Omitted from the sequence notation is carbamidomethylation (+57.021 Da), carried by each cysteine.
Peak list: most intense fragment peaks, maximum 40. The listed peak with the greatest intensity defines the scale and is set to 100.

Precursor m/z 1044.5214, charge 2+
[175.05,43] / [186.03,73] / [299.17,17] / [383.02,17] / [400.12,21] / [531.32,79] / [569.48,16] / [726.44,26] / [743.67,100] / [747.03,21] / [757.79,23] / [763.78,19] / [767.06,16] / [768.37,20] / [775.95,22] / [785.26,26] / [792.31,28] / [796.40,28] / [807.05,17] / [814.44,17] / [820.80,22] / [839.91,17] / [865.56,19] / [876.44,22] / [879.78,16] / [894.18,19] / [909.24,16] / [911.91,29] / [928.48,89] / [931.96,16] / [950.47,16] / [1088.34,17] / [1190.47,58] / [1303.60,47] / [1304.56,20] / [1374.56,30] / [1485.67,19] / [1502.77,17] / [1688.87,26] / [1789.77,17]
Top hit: ANITGEQALFDGQPDLKDR
P(correct): 99%
Formula: C89H142N26O32
Precursor neutral mass: 2087.028 Da
Cleavage: one end was not made by the enzyme
Labelled peaks: 175.05 (y1) | 186.03 (b2) | 299.17 (b3) | 383.02 (b4-NH3) | 400.12 (b4) | 531.32 (y4) | 726.44 (y6-NH3) | 743.67 (y6) | 768.37 (b8-NH3) | 785.26 (b8) | 928.48 (y8) | 1190.47 (y10) | 1303.60 (y11) | 1304.56 (y11 iso1) | 1374.56 (y12) | 1485.67 (y13-NH3) | 1502.77 (y13) | 1688.87 (y15) | 1789.77 (y16)

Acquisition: In terms of species, the sample is from Arabidopsis thaliana. enzyme=trypsin. Acquired on Orbitrap Fusion with HCD. Low-resolution MS/MS; allow 0.5 m/z on fragment masses.